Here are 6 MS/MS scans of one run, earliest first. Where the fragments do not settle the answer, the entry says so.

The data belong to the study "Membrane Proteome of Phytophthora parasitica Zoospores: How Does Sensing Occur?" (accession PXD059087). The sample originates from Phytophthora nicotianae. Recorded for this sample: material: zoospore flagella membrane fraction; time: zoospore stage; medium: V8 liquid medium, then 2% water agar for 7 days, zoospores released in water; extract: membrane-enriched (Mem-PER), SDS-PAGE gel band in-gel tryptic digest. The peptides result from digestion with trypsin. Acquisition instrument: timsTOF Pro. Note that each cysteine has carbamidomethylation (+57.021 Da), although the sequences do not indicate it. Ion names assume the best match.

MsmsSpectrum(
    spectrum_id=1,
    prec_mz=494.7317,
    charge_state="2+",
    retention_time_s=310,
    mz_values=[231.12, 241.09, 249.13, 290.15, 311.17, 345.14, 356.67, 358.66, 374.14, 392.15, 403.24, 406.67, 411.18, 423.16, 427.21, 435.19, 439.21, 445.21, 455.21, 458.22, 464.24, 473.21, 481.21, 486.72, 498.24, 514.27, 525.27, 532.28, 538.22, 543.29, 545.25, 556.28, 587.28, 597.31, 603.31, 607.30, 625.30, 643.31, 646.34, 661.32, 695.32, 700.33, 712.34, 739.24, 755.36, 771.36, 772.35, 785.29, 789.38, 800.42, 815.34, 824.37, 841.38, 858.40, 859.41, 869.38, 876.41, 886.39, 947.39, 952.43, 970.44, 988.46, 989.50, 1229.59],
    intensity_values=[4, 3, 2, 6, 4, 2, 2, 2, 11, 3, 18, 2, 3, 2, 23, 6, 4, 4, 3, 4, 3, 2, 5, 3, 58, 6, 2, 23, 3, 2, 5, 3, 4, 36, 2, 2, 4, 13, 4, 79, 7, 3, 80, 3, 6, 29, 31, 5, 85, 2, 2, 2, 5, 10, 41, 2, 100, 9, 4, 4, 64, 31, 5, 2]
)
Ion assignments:
* 712.34 = y6
* 498.24 = y4
* 859.41 = y7
* 597.31 = y5
* 427.21 = y3
* 374.14 = b3-18
* 695.32 = y6-17
* 290.15 = y2
* 481.21 = y4-17
* 392.15 = b3
* 356.67 = y6^2
* 473.21 = b4-18
* 249.13 = a2
Possible sequences:
#1 EFDVAHDR | very high
Modifications: none
Matched intensity: 31%
Observed mass: 987.449 Da
Residues whose order the peaks leave open: D7-R8
Apparently also in the isolation window: LSQEEIDR (2+), giving b4 458.22, y4 532.28, y5 661.32, y6 789.38, y7 876.41

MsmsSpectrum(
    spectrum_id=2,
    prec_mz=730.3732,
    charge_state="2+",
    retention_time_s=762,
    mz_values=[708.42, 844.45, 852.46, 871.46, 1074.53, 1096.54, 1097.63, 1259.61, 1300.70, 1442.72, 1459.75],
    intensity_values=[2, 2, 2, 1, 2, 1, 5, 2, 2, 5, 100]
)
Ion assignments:
* 1459.75 = p
Possible sequences:
#1 RLDGSVASLDGNQK | very low
Observed mass: 1458.732 Da

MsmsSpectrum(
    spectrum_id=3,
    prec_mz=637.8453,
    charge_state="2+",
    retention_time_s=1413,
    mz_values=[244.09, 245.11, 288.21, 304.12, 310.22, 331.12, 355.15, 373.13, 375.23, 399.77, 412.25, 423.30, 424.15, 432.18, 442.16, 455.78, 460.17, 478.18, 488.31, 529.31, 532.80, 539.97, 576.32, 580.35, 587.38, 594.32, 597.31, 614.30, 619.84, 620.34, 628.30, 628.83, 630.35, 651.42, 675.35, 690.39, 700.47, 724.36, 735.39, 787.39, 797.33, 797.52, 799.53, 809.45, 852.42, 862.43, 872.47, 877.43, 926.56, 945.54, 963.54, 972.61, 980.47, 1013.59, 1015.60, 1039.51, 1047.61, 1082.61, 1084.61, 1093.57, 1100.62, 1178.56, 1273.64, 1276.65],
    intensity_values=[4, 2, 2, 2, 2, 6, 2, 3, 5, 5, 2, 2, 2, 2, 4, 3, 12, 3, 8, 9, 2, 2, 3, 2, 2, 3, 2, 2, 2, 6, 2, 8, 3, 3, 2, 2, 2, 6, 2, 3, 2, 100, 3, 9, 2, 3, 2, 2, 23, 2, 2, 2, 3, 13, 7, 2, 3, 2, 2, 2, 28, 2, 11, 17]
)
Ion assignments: no ion series assigned
Possible sequences: no peptide assigned
Observed mass: 1273.676 Da

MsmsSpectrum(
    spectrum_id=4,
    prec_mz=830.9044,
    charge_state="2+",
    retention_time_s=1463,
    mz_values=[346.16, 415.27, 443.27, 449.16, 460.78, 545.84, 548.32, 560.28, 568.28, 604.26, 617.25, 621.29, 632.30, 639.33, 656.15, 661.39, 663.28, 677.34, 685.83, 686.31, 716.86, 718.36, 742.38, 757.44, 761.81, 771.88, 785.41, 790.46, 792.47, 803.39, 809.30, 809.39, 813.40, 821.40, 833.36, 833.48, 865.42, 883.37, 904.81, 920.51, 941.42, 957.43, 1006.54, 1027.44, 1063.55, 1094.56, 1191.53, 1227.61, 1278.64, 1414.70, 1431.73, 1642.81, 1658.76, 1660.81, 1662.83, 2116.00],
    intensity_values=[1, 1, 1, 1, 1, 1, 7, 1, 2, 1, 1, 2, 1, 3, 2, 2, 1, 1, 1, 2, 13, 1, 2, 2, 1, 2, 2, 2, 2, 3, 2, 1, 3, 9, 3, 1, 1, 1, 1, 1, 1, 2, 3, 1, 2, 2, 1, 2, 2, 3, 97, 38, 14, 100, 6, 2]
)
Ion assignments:
* 1660.81 = p
* 1431.73 = y13
* 548.32 = y4
* 639.33 = y11^2
* 1414.70 = y13-17
* 1006.54 = y8
* 790.46 = y6
* 661.39 = y5
* 568.28 = b6
* 617.25 = int(PSSSEE)
Possible sequences:
#1 QTPGPSSSEELPIYR | low
Observed mass: 1659.794 Da

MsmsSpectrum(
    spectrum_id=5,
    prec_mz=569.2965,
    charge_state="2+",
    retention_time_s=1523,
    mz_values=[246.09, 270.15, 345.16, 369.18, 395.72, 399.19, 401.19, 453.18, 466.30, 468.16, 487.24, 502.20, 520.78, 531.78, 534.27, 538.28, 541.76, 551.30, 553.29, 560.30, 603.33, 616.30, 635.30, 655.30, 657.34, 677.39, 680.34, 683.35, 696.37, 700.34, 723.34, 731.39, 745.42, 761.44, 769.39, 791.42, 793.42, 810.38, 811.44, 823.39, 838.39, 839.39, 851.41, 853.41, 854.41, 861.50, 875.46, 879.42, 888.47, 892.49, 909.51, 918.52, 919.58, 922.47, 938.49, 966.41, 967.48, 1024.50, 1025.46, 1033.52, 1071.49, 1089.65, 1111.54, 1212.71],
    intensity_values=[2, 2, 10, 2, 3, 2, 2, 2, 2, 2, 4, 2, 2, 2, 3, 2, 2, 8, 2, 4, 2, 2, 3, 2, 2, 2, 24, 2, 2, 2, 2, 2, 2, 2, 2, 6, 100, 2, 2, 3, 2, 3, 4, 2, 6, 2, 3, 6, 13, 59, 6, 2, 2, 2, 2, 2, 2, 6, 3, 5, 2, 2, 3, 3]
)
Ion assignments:
* 793.42 = y6
* 892.49 = y7
* 680.34 = y5
* 345.16 = b3
* 551.30 = y4
* 534.27 = y4-17
* 875.46 = y7-17
* 246.09 = b2
Possible sequences:
#1 NMVIEFQTR | moderate
Observed mass: 1136.578 Da

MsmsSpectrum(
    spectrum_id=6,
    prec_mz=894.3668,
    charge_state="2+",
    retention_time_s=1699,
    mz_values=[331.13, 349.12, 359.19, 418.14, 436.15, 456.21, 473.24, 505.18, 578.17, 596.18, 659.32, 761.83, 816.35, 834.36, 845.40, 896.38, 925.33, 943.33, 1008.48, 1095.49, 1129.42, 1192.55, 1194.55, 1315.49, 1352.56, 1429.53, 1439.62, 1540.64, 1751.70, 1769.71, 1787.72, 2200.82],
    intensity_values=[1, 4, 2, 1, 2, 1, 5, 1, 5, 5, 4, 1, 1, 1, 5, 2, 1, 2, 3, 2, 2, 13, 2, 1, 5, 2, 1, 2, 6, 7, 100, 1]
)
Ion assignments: no ion series assigned
Possible sequences: no confident match
Observed mass: 1786.719 Da